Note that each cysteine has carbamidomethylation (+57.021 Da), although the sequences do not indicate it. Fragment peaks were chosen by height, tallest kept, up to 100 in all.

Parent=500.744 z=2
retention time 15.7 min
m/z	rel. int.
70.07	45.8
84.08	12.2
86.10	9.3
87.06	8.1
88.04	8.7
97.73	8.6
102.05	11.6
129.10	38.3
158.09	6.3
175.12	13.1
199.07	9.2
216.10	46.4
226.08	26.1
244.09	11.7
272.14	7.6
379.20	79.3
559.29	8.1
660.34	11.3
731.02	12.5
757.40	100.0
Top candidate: NEPTQQQR
Match confidence: high
Other possibilities: none
Mods: none
Chemical formula: C39H65N15O16
Monoisotopic mass: 999.4734 Da
Intensity explained: 78%
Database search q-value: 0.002
Observed mass: 999.473 Da
Order not shown by the fragments: N1-E2
Peaks accounted for:
* 175.12 = y1
* 559.29 = y4
* 660.34 = y5
* 757.40 = y6
* 379.20 = y6++
* 244.09 = b2
* 158.09 = y1-NH3
* 226.08 = b2-H2O
* 87.06 = a1
* 216.10 = a2
* 70.07 = immonium P
* 102.05 = immonium E

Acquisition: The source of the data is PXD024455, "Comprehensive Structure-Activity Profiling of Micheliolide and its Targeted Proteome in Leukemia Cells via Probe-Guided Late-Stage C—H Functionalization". Organism: Homo sapiens. Experimental condition: strain: M9-ENL1; material: cell lysate; extract: neutravidin pull-down with biotinylated micheliolide probe. Protease for the digest: trypsin. Data were collected with HCD fragmentation on Q Exactive Plus.